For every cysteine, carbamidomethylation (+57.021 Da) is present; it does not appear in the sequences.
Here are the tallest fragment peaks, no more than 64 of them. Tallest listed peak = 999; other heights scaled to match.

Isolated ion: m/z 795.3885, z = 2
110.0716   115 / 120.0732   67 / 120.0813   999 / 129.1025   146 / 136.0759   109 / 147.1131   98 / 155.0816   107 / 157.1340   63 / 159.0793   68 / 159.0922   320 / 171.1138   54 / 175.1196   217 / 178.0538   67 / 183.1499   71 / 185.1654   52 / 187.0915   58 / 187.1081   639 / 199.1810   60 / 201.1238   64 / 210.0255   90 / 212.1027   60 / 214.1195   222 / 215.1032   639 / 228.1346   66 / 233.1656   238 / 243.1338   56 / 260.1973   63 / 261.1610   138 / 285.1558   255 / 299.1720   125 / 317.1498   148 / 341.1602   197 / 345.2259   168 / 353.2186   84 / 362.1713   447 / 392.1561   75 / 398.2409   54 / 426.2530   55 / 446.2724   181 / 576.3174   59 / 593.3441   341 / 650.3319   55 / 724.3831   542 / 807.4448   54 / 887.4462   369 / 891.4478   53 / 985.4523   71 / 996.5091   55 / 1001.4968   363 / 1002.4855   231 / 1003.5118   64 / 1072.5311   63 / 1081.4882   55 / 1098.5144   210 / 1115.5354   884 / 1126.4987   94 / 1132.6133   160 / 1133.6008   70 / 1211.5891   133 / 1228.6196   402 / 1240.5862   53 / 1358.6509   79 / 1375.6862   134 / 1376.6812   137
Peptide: DVFLNNYMFTGIR [fairly high, 90%]
Chemical formula: C73H108N18O20S; Theoretical neutral mass: 1588.7708 Da; Intensity explained: 67%; Backbone bonds with an ion: 10 of 12; From protein: Translocase of outer membrane 40 kDa subunit (FUG_LOCUS421448, A0A2H3HET7); Organism: Gibberella zeae; Neutral mass: 1588.762 Da; Order taken from the database: D1-V2, G11-I12
Labelled peaks: {"175.1196": "y1", "345.2259": "y3", "446.2724": "y4", "593.3441": "y5", "724.3831": "y6", "887.4462": "y7", "1001.4968": "y8", "1115.5354": "y9", "1228.6196": "y10", "1375.6862": "y11", "215.1032": "b2", "362.1713": "b3", "576.3174": "y5-NH3", "1098.5144": "y9-NH3", "1211.5891": "y10-NH3", "1358.6509": "y11-NH3", "1126.4987": "b9-H2O", "187.1081": "a2", "171.1138": "int(GI)", "228.1346": "int(LN)", "233.1656": "int(FL-CO)", "261.1610": "int(FL)", "392.1561": "int(NNY)", "120.0813": "F immonium", "136.0759": "Y immonium", "1376.6812": "y11 13C"}

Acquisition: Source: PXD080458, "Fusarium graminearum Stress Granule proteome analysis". Sample source (organism): Fusarium graminearum. Experimental condition: extract: stress granule-enriched fraction. Protein cleavage by trypsin. The instrument used was Q Exactive.